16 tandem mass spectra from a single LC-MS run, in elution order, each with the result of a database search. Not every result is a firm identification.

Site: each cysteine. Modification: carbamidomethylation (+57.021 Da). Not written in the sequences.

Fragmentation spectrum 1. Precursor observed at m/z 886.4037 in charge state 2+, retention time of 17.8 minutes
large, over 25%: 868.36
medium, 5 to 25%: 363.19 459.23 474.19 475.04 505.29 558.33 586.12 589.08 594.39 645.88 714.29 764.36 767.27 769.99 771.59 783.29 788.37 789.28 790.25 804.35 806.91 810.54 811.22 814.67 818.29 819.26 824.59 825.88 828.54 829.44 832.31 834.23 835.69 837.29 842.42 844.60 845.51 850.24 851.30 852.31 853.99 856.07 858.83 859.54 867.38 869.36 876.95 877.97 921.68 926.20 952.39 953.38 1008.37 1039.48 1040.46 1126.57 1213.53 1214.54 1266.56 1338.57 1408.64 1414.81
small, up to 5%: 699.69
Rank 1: ASAQAESSSTSSTAAASEK with an M+1 precursor 0.99
Mods: none
Formula: C68H115N21O34
Share of listed intensity explained: 25%
Cleavages seen: 9 of 18
Ions assigned: 363.19 y3+; 505.29 y5+; 764.36 y8+; 952.39 y10+; 1039.48 y11+; 1126.57 y12+; 1213.53 y13+; 771.59 y16++; 806.91 y17++; 558.33 b6+; 819.26 b9+; 1266.56 b14+; 1408.64 b16+; 834.23 y9-NH3+; 714.29 b8-H2O+; 876.95 parent-H2O++; 953.38 y10+ isotope; 1040.46 y11+ isotope; 1214.54 y13+ isotope

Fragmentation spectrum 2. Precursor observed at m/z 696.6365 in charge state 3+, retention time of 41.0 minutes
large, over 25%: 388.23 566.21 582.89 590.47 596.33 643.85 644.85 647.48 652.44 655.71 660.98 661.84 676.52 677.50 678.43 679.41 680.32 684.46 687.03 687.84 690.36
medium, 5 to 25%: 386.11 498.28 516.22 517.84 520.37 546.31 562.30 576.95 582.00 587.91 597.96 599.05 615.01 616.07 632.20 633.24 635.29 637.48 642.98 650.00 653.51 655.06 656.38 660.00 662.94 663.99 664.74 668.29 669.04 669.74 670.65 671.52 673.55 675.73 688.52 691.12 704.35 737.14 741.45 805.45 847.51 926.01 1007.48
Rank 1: unassigned

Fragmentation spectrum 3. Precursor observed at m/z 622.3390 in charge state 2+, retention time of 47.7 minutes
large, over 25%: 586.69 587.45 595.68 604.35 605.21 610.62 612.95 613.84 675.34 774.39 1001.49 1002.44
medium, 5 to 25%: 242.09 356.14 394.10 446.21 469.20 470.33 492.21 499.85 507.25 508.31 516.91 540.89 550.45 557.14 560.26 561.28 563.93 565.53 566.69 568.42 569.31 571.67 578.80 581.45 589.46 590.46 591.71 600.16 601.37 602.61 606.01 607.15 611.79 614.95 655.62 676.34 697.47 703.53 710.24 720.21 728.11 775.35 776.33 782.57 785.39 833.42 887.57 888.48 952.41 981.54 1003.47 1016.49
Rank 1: LQNLVNDALDK with an M+1 precursor 0.99
Mods: none
Formula: C53H91N15O19
Share of listed intensity explained: 34%
Cleavages seen: 8 of 10
Ions assigned: 446.21 y4+; 561.28 y5+; 675.34 y6+; 774.39 y7+; 887.57 y8+; 1001.49 y9+; 565.53 y10++; 242.09 b2+; 356.14 b3+; 469.20 b4+; 568.42 b5+; 981.54 b9+; 492.21 y9-H2O++; 550.45 b5-H2O+; 612.95 parent-H2O++; 676.34 y6+ isotope; 775.35 y7+ isotope; 888.48 y8+ isotope; 1002.44 y9+ isotope

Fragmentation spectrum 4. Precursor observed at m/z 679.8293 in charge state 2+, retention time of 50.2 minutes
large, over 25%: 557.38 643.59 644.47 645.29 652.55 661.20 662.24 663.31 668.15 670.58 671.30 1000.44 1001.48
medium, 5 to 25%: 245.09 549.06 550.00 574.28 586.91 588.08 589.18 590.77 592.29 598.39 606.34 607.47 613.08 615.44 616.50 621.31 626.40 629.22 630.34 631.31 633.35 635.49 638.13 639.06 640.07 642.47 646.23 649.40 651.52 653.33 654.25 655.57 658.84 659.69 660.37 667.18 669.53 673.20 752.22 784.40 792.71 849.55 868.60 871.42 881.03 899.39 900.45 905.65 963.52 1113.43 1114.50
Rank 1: MLITFCEQTSK with an M+1 precursor 0.99
Mods: only the fixed ones
Formula: C58H96N14O19S2
Share of listed intensity explained: 28%
Cleavages seen: 5 of 10
Ions assigned: 592.29 y5+; 752.22 y6+; 899.39 y7+; 1000.44 y8+; 1113.43 y9+; 557.38 y9++; 245.09 b2+; 606.34 b5+; 574.28 y5-H2O+; 670.58 parent-H2O++; 671.30 parent-NH3++; 900.45 y7+ isotope; 1001.48 y8+ isotope; 1114.50 y9+ isotope

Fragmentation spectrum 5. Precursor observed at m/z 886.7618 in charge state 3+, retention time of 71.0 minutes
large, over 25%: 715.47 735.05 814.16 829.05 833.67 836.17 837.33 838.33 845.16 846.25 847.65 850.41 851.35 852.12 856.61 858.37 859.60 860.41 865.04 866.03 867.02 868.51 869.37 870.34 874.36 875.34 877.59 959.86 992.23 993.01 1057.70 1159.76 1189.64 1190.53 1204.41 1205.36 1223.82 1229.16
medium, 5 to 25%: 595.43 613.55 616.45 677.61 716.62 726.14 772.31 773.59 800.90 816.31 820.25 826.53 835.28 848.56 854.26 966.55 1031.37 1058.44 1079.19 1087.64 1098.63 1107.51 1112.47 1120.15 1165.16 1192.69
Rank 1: HLNVFDEGDVETAAEALDDMPIKK with an M+1 precursor 0.35; HLN[Deamidated]VFDEGDVETAAEALDDMPIKK 0.05; PLLVGDLSFGCYESSSTQAVDSAVR 0.05; something unlisted 0.55
Ions assigned for the leading candidate: 616.45 y5+; 846.25 y7+; 1159.76 y10+; 816.31 y15++; 966.55 y18++; 1204.41 y22++

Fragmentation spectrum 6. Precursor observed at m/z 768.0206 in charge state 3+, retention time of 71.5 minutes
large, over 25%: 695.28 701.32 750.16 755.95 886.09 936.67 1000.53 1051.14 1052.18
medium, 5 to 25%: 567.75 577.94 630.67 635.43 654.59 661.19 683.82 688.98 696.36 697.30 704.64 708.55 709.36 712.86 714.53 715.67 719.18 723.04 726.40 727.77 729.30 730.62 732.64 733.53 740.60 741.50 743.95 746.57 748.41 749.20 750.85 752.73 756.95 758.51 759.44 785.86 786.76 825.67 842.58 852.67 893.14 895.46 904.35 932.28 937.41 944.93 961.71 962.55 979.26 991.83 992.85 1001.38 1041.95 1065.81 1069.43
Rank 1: SLTQTSLWDDYSAYEHWAK with an M+1 precursor 0.99
Mods: none
Formula: C105H145N25O34
Share of listed intensity explained: 33%
Cleavages seen: 9 of 18
Ions assigned: 904.35 y7+; 577.94 y9++; 635.43 y10++; 785.86 y12++; 842.58 y13++; 886.09 y14++; 936.67 y15++; 1000.53 y16++; 1051.14 y17++; 701.32 y17+++

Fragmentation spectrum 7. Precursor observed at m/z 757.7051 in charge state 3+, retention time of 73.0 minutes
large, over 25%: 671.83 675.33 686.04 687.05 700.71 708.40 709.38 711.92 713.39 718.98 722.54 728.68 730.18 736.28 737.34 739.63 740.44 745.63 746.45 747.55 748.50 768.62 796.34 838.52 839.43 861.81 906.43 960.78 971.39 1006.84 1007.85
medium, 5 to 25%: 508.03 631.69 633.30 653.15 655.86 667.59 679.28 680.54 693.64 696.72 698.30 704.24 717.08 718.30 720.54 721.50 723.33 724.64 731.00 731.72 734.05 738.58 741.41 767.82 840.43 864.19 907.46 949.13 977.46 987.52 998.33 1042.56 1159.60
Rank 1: ASVPALGLETYYVAVGQDCEK with an M+1 precursor 0.85; something unlisted 0.15
Mods: only the fixed ones
Formula: C100H156N24O34S
Share of listed intensity explained: 14%
Cleavages seen: 6 of 20
Ions assigned: 679.28 y5+; 736.28 y6+; 906.43 y8+; 717.08 y12++; 1006.84 y18++; 633.30 b12++; 767.82 b15++; 796.34 b16++; 718.30 y6-H2O+ or b14++; 907.46 y8+ isotope

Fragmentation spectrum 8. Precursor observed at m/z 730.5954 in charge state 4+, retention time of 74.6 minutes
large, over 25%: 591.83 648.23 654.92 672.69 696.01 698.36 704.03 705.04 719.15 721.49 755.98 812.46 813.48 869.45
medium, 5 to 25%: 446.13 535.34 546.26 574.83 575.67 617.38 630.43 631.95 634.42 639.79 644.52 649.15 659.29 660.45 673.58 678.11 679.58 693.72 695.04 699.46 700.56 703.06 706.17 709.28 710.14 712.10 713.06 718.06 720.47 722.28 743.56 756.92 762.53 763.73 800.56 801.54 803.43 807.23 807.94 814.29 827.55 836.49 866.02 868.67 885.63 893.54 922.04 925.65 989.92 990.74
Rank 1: QGKPLDDSVEILLDSCPEFFNSHDR with an M+1 precursor 0.99
Mods: only the fixed ones
Formula: C126H192N34O44S
Share of listed intensity explained: 28%
Cleavages seen: 4 of 24
Ions assigned: 755.98 y12++; 812.46 y13++; 591.83 b11++; 648.23 b12++; 705.04 b13++; 762.53 b14++; 696.01 b13-H2O++; 925.65 y15++ or b17-H2O++; 989.92 y16++ or b18-H2O++

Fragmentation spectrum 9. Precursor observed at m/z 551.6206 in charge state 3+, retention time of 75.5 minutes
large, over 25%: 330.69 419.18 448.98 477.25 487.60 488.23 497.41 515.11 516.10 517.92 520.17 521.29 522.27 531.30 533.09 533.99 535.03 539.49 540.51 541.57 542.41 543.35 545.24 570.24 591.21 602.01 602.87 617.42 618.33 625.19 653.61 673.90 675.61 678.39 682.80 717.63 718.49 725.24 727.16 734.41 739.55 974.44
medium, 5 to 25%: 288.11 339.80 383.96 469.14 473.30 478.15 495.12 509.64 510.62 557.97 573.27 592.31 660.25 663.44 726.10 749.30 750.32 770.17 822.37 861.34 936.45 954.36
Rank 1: AEGAAGLFSGISATMLR with an M+1 precursor 0.99
Mods: none
Formula: C71H118N20O23S
Share of listed intensity explained: 32%
Cleavages seen: 8 of 16
Ions assigned: 288.11 y2+; 419.18 y3+; 520.17 y4+; 591.21 y5+; 678.39 y6+; 339.80 y6++; 541.57 y10++; 570.24 b7+; 861.34 b10+; 974.44 b11+; 488.23 b11++; 531.30 b12++; 617.42 b14++; 682.80 b15++; 739.55 b16++; 573.27 y5-H2O+; 660.25 y6-H2O+; 557.97 b13-H2O++; 545.24 parent-H2O+++; 592.31 y5+ isotope

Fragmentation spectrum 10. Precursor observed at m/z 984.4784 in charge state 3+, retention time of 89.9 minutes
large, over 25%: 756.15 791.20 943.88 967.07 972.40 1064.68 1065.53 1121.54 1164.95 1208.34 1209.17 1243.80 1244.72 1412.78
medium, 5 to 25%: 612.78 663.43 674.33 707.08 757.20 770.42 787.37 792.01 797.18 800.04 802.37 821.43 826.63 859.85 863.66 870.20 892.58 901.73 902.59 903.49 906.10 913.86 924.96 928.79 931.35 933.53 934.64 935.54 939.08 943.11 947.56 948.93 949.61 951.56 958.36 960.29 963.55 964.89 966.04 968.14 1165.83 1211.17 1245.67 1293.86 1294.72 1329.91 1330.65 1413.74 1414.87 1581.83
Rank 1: EYATASSLFSQLIDVTPAHAEFYFDK with an M+1 precursor 0.90
Mods: none
Formula: C137H196N30O43
Share of listed intensity explained: 23%
Cleavages seen: 10 of 25
Ions assigned: 612.78 y10++; 663.43 y11++; 770.42 y13++; 947.56 y16++; 1064.68 y18++; 1121.54 y19++; 1164.95 y20++; 1208.34 y21++; 1243.80 y22++; 1329.91 y24++

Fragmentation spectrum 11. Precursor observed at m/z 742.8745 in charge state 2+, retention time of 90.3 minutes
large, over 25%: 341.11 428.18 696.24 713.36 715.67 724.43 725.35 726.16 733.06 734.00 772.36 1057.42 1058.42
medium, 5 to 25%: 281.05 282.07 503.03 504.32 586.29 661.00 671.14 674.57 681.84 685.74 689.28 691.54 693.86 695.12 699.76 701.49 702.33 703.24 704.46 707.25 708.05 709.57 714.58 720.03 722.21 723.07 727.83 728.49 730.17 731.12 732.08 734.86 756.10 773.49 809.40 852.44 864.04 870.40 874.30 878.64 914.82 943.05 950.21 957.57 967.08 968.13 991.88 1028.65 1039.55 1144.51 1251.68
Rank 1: NLLSPSTPFFFNT 0.65; something unlisted 0.35
Ions assigned: 772.36 y6+; 1057.42 y9+; 1144.51 y10+; 341.11 b3+; 428.18 b4+; 713.36 b7+; 957.57 b9+; 1251.68 b11+; 696.24 b7-NH3+; 734.00 parent-H2O++; 773.49 y6+ isotope; 1058.42 y9+ isotope

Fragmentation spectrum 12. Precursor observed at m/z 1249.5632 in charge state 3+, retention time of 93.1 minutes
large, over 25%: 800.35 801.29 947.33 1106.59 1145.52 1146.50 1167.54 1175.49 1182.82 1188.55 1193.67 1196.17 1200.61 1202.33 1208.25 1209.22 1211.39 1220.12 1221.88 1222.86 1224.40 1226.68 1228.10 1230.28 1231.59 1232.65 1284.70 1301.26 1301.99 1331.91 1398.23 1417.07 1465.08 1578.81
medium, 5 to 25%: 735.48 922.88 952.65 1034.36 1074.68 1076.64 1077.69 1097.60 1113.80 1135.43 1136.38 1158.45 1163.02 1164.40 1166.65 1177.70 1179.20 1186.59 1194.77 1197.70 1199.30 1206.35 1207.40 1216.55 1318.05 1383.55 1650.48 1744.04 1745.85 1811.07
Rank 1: AVFEPTFCPMYAQLCSELNDNLPTFPSEEPGGK with an M+1 precursor 0.35; AVFEPTFCPMYAQLCSELN[Deamidated]DNLPTFPSEEPGGK 0.30; AVFEPTFCPMYAQLCSELNDN[Deamidated]LPTFPSEEPGGK 0.15; AVFEPTFCPMYAQ[Deamidated]LCSELNDNLPTFPSEEPGGK 0.10; something unlisted 0.10
Ions assigned for the leading candidate: 800.35 y8+; 947.33 y9+; 1145.52 y11+; 922.88 y17++; 1166.65 y21++; 1202.33 y22++; 1650.48 y29++; 1301.26 b22++; 801.29 y8+ isotope

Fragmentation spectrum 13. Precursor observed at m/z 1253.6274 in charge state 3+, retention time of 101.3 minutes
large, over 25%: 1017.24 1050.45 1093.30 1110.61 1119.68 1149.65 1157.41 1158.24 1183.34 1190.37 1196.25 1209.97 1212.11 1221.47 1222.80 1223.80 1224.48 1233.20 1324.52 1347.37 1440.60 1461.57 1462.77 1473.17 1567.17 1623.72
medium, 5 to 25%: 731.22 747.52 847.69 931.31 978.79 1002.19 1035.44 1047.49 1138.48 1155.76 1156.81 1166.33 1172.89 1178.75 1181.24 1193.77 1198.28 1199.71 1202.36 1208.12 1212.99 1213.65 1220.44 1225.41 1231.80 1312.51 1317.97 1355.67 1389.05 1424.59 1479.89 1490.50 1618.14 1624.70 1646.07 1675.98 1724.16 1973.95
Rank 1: ESAPQLEILEMAGNEITAEAAKPLAECLTAMQSLK with an M+1 precursor 0.70; something unlisted 0.30
Ions assigned: 1461.57 y13+; 931.31 y17++; 1017.24 y19++; 1138.48 y21++; 1223.80 y23++; 1324.52 y25++; 1389.05 y26++; 1002.19 y28+++; 1567.17 y29++; 1623.72 y30++; 1110.61 b10+; 1312.51 b12+; 1213.65 a11+

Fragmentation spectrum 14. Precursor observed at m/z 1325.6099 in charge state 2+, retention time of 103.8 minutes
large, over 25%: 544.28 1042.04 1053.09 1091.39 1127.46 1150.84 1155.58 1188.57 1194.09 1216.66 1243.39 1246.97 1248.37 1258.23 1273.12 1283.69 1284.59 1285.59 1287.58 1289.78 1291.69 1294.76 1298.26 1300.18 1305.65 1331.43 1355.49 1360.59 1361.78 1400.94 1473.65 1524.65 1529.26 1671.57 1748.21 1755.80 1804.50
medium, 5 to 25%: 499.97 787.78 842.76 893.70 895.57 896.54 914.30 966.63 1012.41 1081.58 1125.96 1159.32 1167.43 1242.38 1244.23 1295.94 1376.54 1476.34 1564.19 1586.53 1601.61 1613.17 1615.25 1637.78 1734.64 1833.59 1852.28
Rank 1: DFGGASASSDPAILAYDDFVAEAFGR with an M+1 precursor 0.80; something unlisted 0.20
Ions assigned: 896.54 y8+; 1473.65 y13+; 1194.09 y24++; 895.57 b10+; 1289.78 y11+ or b14+; 1360.59 y12+ or b15+

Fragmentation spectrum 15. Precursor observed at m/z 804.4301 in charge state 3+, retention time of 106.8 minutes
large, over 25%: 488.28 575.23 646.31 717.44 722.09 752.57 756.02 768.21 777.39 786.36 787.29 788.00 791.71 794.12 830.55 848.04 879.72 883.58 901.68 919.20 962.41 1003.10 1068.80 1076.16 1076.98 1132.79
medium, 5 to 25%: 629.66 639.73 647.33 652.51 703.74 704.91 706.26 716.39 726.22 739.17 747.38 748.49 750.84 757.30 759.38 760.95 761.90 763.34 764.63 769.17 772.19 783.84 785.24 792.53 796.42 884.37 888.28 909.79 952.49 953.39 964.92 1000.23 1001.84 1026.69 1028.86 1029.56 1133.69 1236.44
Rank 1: NYITYALALLQEEATDEIVIK with an M+1 precursor 0.70; something unlisted 0.30
Ions assigned: 716.39 y6+; 750.84 y13++; 786.36 y14++; 726.22 b6+; 848.04 b15++; 1026.69 b18++; 1076.16 b19++; 1132.79 b20++

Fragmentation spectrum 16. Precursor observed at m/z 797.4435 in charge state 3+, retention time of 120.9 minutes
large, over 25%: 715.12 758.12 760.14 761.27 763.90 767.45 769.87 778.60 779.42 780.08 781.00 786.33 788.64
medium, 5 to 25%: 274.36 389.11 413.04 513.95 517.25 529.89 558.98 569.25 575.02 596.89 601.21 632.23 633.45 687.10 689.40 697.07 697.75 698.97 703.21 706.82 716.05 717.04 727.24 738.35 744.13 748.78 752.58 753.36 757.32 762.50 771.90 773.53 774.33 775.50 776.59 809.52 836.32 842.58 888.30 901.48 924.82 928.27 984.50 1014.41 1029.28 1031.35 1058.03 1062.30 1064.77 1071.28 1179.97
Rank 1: TFILDAIPLAVGAFLSATAQDVR with an M+1 precursor 0.75; something unlisted 0.25
Ions assigned: 274.36 y2+; 389.11 y3+; 517.25 y4+; 689.40 y6+; 760.14 y15++; 1014.41 y20++; 1071.28 y21++; 774.33 b7+; 984.50 b9+; 715.12 b14++; 771.90 b15++; 901.48 b18++; 775.50 b7+ isotope

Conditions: The peptides come from proteins digested with trypsin. Precursors were fragmented using CID. Fragment m/z values are accurate only to about 0.5.